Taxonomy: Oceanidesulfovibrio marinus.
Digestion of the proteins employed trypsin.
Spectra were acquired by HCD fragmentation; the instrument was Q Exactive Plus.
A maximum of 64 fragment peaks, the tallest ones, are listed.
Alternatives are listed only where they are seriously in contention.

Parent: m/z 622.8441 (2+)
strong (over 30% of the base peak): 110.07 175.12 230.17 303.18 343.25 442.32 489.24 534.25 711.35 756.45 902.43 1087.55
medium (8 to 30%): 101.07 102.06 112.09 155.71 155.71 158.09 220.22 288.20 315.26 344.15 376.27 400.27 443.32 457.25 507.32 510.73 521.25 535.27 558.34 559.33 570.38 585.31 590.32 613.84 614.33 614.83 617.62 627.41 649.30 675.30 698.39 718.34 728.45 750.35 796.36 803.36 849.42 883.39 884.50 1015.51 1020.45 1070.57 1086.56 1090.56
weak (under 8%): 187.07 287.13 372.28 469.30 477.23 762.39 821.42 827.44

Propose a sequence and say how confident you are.
(+229.16)-LVQGEQGER - 99%

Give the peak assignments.
175.12 -> y1, 489.24 -> y4, 675.30 -> y6, 803.36 -> y7, 902.43 -> y8, 343.25 -> b1, 442.32 -> b2, 570.38 -> b3, 756.45 -> b5, 884.50 -> b6, 1070.57 -> b8, 158.09 -> y1-NH3, 287.13 -> y2-NH3, 344.15 -> y3-NH3, 315.26 -> a1, 728.45 -> a5, 613.84 -> p-H2O(2+), 614.33 -> p-NH3(2+), 101.07 -> Q immonium, 102.06 -> E immonium, 112.09 -> R-NH3 immonium, 230.17 -> tag ion